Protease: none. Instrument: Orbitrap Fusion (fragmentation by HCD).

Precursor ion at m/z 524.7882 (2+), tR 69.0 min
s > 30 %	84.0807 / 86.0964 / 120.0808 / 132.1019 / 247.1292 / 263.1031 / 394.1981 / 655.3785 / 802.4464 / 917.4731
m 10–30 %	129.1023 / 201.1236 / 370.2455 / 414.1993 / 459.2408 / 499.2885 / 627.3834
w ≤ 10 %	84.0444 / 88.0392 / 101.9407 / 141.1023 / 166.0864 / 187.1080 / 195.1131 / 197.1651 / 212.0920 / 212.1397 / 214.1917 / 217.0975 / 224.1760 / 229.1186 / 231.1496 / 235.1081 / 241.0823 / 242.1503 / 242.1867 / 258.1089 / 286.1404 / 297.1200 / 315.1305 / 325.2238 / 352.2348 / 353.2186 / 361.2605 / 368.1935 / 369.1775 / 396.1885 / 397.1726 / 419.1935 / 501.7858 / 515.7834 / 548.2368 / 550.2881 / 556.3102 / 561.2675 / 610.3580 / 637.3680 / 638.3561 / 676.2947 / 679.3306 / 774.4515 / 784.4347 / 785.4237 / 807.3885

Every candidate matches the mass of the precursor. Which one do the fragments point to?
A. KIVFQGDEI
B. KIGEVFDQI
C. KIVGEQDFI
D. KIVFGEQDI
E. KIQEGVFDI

KIQEGVFDI, choice E. Matched b and y ions by option: 5 for A, 5 for B, 7 for C, 7 for D and 14 for E.

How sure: 99%
Fragment assignments:
E-H2O immonium 84.04
K-NH3 immonium 84.08
L/I immonium 86.10
D immonium 88.04
F immonium 120.08
y1 132.10
a2 214.19
b2-H2O 224.18
y2-H2O 229.12
internal-FD-CO 235.11
internal-IQ 242.15
b2 242.19
y2 247.13
internal-QE 258.11
internal-FD 263.10
internal-EGV 286.14
internal-QEG-H2O 297.12
internal-QEG 315.13
b3-H2O 352.23
b3-NH3 353.22
b3 370.25
y3 394.20
internal-QEGV 414.20
internal-GVFD 419.19
b8²⁺ 459.24
b4 499.29
prec-H2O²⁺ 515.78
y5 550.29
b5 556.31
a6 627.38
b6-H2O 637.37
b6-NH3 638.36
b6 655.38
y6 679.33
a7 774.45
b7-H2O 784.43
b7-NH3 785.42
b7 802.45
y7 807.39
b8 917.47